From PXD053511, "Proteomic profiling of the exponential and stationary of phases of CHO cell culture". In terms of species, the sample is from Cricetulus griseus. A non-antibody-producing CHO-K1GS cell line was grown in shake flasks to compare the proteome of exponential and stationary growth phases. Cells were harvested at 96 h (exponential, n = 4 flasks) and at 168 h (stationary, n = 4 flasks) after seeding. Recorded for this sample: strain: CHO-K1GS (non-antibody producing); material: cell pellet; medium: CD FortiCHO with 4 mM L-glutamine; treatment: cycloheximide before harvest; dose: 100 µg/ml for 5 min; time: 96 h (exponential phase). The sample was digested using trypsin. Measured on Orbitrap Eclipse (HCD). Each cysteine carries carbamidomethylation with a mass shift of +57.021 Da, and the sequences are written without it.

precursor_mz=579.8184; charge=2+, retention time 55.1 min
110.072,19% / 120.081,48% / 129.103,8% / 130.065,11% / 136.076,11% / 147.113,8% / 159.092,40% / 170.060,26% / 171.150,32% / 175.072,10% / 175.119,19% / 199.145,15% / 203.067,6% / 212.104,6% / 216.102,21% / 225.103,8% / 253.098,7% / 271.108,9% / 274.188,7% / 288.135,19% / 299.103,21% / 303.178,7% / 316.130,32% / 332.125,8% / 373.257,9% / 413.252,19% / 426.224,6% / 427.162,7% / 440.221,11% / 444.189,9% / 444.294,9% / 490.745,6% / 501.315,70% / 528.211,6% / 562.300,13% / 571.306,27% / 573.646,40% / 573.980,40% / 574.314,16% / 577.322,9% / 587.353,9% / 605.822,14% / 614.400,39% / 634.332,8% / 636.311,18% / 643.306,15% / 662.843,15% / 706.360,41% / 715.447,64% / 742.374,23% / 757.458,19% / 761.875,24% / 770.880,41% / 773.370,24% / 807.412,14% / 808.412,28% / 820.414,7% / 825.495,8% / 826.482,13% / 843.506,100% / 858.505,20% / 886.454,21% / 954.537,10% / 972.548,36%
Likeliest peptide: WEQTLGAVVR
How sure: confident
Modified residues: none
Calculated mass: 1157.6193 Da
Order not shown by the fragments: none
Peaks accounted for: 175.119 is y1, 274.188 is y2, 373.257 is y3, 444.294 is y4, 501.315 is y5, 614.400 is y6, 715.447 is y7, 843.506 is y8, 972.548 is y9, 316.130 is b2, 444.189 is b3, 825.495 is y8-H2O, 826.482 is y8-NH3, 413.252 is y8-H2O²⁺, 954.537 is y9-H2O, 427.162 is b3-NH3, 528.211 is b4-NH3, 288.135 is a2, 571.306 is p-NH3²⁺, 171.150 is VV-CO internal, 199.145 is VV internal, 159.092 is W immonium